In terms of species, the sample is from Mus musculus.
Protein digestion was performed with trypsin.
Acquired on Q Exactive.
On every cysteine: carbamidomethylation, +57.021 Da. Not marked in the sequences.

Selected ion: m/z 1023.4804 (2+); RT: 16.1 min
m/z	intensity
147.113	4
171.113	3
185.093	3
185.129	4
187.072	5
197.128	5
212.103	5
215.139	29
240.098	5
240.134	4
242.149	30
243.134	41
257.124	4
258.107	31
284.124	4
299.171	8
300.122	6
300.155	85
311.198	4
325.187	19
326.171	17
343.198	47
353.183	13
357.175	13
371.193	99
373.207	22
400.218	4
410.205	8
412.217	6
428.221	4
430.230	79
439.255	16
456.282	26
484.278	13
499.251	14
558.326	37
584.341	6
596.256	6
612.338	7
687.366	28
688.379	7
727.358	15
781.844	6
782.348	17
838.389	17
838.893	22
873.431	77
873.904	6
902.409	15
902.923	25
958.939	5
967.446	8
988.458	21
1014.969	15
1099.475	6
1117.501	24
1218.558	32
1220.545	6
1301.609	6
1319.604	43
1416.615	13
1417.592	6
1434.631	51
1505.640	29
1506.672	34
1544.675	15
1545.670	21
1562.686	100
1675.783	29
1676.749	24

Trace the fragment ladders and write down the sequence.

Since the precursor at m/z 1023.4804 has charge 2+, its neutral mass is 2044.946 Da.

y ions: C-terminus first, starting mass water plus a proton (19.018):
y1 147.113: +128.095 = K
y3 373.207: +226.094 = a gap, perhaps E + P
y4 430.230: +57.023 = G
y5 558.326: +128.096 = K
y6 687.366: +129.040 = E
y(n) 873.431: +186.065 = a gap, perhaps W, or A + D, or E + G
y(n) 988.458: +115.027 = D
y(n) 1117.501: +129.043 = E
y(n) 1218.558: +101.057 = T
y(n) 1319.604: +101.046 = T
y(n) 1434.631: +115.027 = D
y(n) 1562.686: +128.055 = a gap, perhaps Q, or A + G
y(n) 1675.783: +113.097 = L/I
The gap from the last y ion to the whole peptide (MH+) is 370.17, which corresponds to a gap, left open

Take a proton (1.007) as the start and read the b series from the N-terminus:
b2 243.134: +242.127 = a gap, perhaps E + L/I, or K + N
b3 300.155: +57.021 = G
b4 371.193: +71.038 = A
b5 484.278: +113.085 = L/I
b(n) 612.338: +128.060 = a gap, perhaps Q, or A + G
b(n) 727.358: +115.020 = D

Putting the steps together: {242.127}GAL{128.060}DTTED{186.065}EKG{226.094}K. This is not a full sequence. Read L as L or I.

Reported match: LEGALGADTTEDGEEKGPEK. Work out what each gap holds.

LE accounts for the 242.127 gap (calc. 242.127).
GA accounts for the 128.060 gap (calc. 128.059).
GE accounts for the 186.065 gap (calc. 186.064).
PE accounts for the 226.094 gap (calc. 226.095).
Peptide mass: 2044.944 Da (calculated).

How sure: very high, 99%
Fragment matches:
y1 147.113
int. LG 171.113
int. AL 185.129
int. EG 187.072
a2 215.139
int. EGA-H2O 240.098
int. GAL 242.149
b2 243.134
int. EGA 258.107
int. GPE 284.124
int. GALG 299.171
b3 300.155
a4 343.198
b4-H2O 353.183
int. LGAD 357.175
b4 371.193
y3 373.207
y4-H2O 412.217
y4 430.230
a5 456.282
b5 484.278
y5 558.326
a7 584.341
b7 612.338
y6 687.366
b8 727.358
y15++ 781.844
y16++ 838.389
y16++ isotope 838.893
y8 873.431
y17++ 873.904
y18++ 902.409
y9 988.458
precursor-NH3++ 1014.969
y10-H2O 1099.475
y10 1117.501
y11 1218.558
y12 1319.604
y13-H2O 1416.615
y13-NH3 1417.592
y13 1434.631
y14 1505.640
y15-H2O 1544.675
y15-NH3 1545.670
y15 1562.686
y16 1675.783